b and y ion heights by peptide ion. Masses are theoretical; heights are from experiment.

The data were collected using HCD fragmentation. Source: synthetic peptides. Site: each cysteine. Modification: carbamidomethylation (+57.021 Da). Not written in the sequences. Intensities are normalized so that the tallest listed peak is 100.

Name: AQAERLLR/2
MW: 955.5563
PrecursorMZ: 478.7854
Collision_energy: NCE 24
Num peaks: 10
175.12 97 y1
200.10 51 b2
271.14 12 b3
279.20 55 y4 2+
288.20 7 y2
379.24 5 y6 2+
401.29 13 y3
443.27 5 y7 2+
757.47 10 y6
782.45 100 b7

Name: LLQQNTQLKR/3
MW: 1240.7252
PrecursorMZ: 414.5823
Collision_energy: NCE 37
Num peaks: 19
175.12 100 y1
208.65 1 y3 2+
227.18 12 b2
272.68 1 y4 2+
303.21 38 y2
323.21 10 y5 2+
355.23 1 b3
380.23 6 y6 2+
416.30 44 y3
444.26 1 y7 2+
508.29 1 y8 2+
544.36 28 y4
564.83 1 y9 2+
597.34 1 b5
645.40 26 y5
759.45 37 y6
826.44 1 b7
887.51 19 y7
1015.56 1 y8

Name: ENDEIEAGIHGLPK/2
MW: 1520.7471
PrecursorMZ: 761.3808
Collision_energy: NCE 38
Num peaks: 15
147.11 29 y1
244.09 15 b2
244.17 100 y2
357.25 7 y3
359.12 41 b3
414.27 36 y4
488.16 21 b4
551.33 41 y5
664.41 7 y6
721.44 22 y7
792.47 42 y8
921.52 46 y9
1034.60 23 y10
1108.49 3 b10
1278.67 4 y12

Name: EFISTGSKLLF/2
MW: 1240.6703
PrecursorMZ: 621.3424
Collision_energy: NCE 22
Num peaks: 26
166.09 76 y1
277.12 78 b2
279.17 32 y2
383.23 1 y7 2+
390.20 28 b3
392.25 3 y3
425.72 3 b8 2+
426.74 3 y8 2+
477.23 10 b4
482.26 21 b9 2+
483.29 12 y9 2+
520.35 5 y4
538.80 22 b10 2+
556.82 2 y10 2+
578.28 3 b5
607.38 8 y5
635.30 1 b6
664.40 47 y6
722.34 2 b7
765.45 35 y7
850.43 9 b8
852.48 100 y8
963.51 51 b9
965.57 37 y9
1076.60 42 b10
1112.64 1 y10

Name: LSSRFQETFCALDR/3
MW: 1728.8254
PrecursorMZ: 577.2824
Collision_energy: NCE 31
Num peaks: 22
175.12 31 y1
201.12 15 b2
290.15 9 y2
317.65 10 y5 2+
360.20 2 b6 2+
391.19 6 y6 2+
403.23 23 y3
424.72 4 b7 2+
444.26 5 b4
474.27 52 y4
591.32 4 b5
634.30 100 y5
719.38 12 b6
721.85 2 y11 2+
765.36 47 y12 2+
781.37 51 y6
808.88 91 y13 2+
848.43 26 b7
882.41 20 y7
949.47 22 b8
1011.46 9 y8
1096.54 10 b9

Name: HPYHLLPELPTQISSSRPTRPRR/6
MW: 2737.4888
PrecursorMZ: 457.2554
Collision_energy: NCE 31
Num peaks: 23
175.12 39 y1
235.12 19 b2
268.12 24 b4 2+
324.67 42 b5 2+
371.55 5 y9 3+
381.21 49 b6 2+
391.74 8 y6 2+
398.18 18 b3
400.56 38 y10 3+
429.73 16 b7 2+
438.26 53 y11 3+
480.94 73 y12 3+
494.26 69 b8 2+
514.63 89 y13 3+
535.24 57 b4
546.98 100 y14 3+
550.80 14 b9 2+
584.67 16 y15 3+
600.34 12 y10 2+
627.69 14 y16 3+
648.33 33 b5
761.41 56 b6
987.50 12 b8

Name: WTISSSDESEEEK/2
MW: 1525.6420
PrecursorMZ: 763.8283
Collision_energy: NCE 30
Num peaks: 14
147.11 7 y1
276.16 4 y2
288.13 45 b2
405.20 9 y3
488.25 3 b4
534.24 2 y4
621.27 15 y5
750.32 16 y6
865.34 12 y7
952.37 30 y8
1039.41 43 y9
1126.44 100 y10
1239.52 62 y11
1340.57 21 y12

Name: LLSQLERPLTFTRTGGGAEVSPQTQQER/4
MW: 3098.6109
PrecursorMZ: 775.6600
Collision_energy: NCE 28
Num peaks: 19
175.12 12 y1
227.18 12 b2
304.16 5 y2
432.22 9 y3
443.72 87 y7 2+
487.24 13 y8 2+
560.28 9 y4
661.33 40 y5
665.32 2 y12 2+
789.38 17 y6
886.44 84 y7
929.48 7 y25 3+
950.03 11 b18 2+
958.49 37 y26 3+
973.47 25 y8
1014.55 100 b19 2+
1064.08 33 b20 2+
1107.60 58 b21 2+
1220.15 5 b23 2+

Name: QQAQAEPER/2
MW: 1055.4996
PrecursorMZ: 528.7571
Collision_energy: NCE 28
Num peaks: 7
257.12 26 b2
328.16 21 b3
401.21 100 y3
601.29 44 y5
729.35 30 y6
800.39 73 y7
928.45 22 y8

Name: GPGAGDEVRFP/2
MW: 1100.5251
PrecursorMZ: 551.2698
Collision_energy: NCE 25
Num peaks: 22
116.07 19 y1
155.08 25 b2
212.10 28 b3
263.14 12 y2
283.14 55 b4
340.16 13 b5
419.24 20 y3
445.72 1 y8 2+
455.19 9 b6
474.23 3 y9 2+
493.74 23 b10 2+
518.31 22 y4
522.76 45 y10 2+
584.23 4 b7
647.35 22 y5
683.30 6 b8
762.38 22 y6
819.40 100 y7
839.40 9 b9
890.44 19 y8
947.46 51 y9
986.47 11 b10

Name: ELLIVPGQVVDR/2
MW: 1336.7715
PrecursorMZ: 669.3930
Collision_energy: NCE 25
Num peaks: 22
175.12 2 y1
243.13 18 b2
290.15 1 y2
356.22 29 b3
385.71 6 y7 2+
389.21 1 y3
435.25 5 y8 2+
469.30 21 b4
488.28 1 y4
491.79 1 y9 2+
548.33 1 y10 2+
568.37 11 b5
604.87 1 y11 2+
616.34 1 y5
665.42 1 b6
673.36 2 y6
770.42 100 y7
850.50 1 b8
869.48 31 y8
949.57 1 b9
982.57 14 y9
1095.65 4 y10

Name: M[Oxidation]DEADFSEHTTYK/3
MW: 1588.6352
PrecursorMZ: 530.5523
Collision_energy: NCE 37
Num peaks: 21
147.11 91 y1
263.07 56 b2
310.18 60 y2
325.17 34 y5 2+
389.69 7 y6 2+
392.11 27 b3
411.22 45 y3
433.21 43 y7 2+
463.15 3 b4
506.74 54 y8 2+
512.27 87 y4
564.25 29 y9 2+
578.18 9 b5
599.77 20 y10 2+
649.33 72 y5
778.37 40 y6
865.41 100 y7
941.32 2 b8
1012.47 29 y8
1127.50 24 y9
1198.54 8 y10